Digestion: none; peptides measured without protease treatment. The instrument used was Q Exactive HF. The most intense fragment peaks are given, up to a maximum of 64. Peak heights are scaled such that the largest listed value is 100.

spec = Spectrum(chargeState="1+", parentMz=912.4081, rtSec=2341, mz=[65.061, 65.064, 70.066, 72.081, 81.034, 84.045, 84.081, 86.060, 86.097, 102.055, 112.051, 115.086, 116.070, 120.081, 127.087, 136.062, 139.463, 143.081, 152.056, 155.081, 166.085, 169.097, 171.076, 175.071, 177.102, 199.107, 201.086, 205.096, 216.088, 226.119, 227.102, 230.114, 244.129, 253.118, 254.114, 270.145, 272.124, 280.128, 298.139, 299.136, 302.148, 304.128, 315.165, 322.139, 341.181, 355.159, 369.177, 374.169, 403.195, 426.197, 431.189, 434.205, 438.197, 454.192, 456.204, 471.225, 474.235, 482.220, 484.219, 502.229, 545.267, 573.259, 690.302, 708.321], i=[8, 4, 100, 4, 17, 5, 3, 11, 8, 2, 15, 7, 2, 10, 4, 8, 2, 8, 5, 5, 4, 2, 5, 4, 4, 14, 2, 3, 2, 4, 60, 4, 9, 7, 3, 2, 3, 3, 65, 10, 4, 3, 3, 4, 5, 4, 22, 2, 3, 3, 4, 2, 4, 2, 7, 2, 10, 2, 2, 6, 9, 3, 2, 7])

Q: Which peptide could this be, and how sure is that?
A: GFPEAASSF (99%)

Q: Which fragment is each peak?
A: {"70.07": "imm(P)", "298.14": "int. PEA", "369.18": "int. PEAA", "120.08": "imm(F)", "474.24": "a5", "545.27": "a6", "708.32": "y7", "456.20": "int. PEAAS", "253.12": "y2", "502.23": "b5", "84.05": "imm(E-H2O)", "322.14": "y3-H2O", "230.11": "int. AAS", "431.19": "b4", "177.10": "a2", "302.15": "b3", "166.09": "y1", "573.26": "b6", "205.10": "b2", "403.20": "a4", "254.11": "int. EAA-H2O", "272.12": "int. EAA", "280.13": "int. PEA-H2O", "482.22": "y5", "374.17": "int. FPE", "484.22": "b5-H2O", "102.06": "imm(E)", "690.30": "y7-H2O"}

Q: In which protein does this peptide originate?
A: Sterol carrier protein 2 (SCP2, P22307), residues 406 to 414.